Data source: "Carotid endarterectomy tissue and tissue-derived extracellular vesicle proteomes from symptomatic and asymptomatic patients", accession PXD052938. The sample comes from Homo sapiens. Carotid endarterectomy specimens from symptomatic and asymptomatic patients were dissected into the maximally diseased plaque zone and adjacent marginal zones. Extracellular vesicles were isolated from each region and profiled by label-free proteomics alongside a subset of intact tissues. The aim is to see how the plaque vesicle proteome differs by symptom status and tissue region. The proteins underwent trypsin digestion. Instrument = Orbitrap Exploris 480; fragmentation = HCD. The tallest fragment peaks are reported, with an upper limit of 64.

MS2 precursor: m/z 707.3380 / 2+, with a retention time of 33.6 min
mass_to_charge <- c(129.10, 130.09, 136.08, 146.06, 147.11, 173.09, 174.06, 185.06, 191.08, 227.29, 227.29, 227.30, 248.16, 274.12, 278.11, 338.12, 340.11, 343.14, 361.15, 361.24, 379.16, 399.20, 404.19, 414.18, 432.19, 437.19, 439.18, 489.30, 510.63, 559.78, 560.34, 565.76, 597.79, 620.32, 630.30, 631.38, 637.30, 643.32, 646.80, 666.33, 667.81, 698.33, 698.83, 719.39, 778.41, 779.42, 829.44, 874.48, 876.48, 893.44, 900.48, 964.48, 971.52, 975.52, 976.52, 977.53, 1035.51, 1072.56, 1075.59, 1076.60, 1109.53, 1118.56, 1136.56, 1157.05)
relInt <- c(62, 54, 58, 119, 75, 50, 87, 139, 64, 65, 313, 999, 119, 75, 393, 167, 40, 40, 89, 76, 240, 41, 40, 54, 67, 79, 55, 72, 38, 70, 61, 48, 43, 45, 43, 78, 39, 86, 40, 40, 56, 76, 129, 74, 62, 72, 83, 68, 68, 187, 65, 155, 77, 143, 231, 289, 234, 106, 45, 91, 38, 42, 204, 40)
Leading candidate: SW(+3.99)TAADM(+15.99)AAQITK (90%)
Molecular formula: C59H96N16O22S | Monoisotopic mass: 1412.6606 Da | Backbone bonds with an ion: 11 of 12 | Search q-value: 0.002 | Measured neutral mass: 1412.661 Da
Assigned peaks:
  147.11 y1 +K
  248.16 y2 +T
  361.24 y3 +I
  489.30 y4 +Q
  560.34 y5 +A
  631.38 y6 +A
  778.41 y7 +M(+15.99)
  893.44 y8 +D
  964.48 y9 +A
  1035.51 y10 +A
  1136.56 y11 +T
  278.11 b2 +SW(+3.99)
  379.16 b3 +T
  129.10 y1-18
  130.09 y1-17
  829.44 y8-64
  900.48 y9-64
  971.52 y10-64
  1072.56 y11-64
  1118.56 y11-18
  559.78 y11-18^2
  361.15 b3-18
  432.19 b4-18
  698.33 parent-18^2
  698.83 parent-18^2 13C